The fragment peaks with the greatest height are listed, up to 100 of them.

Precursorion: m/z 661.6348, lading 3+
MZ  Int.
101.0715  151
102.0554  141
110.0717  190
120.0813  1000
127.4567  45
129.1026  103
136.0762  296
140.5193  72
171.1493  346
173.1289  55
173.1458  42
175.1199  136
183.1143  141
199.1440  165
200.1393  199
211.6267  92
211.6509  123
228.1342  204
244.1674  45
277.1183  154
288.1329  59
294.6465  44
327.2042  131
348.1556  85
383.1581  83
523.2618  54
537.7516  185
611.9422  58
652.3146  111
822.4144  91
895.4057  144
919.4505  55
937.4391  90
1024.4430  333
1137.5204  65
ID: EGFEAEFVHDGLEGYQR (strong)
Monoisotopic mass: 1981.8806 Da
Precursor mass error: +1.0 ppm
Bond coverage: 6 of 16
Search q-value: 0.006
Fragment ions: 101.0715 = imm Q, 102.0554 = a1, 110.0717 = imm H, 120.0813 = imm F, 136.0762 = imm Y, 175.1199 = y1, 277.1183 = int(FE), 348.1556 = int(FEA), 523.2618 = y4, 537.7516 = y9^2, 652.3146 = y5, 822.4144 = y7, 937.4391 = y8

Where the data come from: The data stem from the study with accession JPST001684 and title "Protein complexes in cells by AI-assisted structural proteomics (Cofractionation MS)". Sampled organism(s): Bacillus subtilis subsp. subtilis str. 168. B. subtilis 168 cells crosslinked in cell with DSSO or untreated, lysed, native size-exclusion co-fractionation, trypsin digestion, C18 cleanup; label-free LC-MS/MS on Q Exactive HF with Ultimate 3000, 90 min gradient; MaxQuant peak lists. Sample details: strain: 168. Proteins were cut into peptides with trypsin.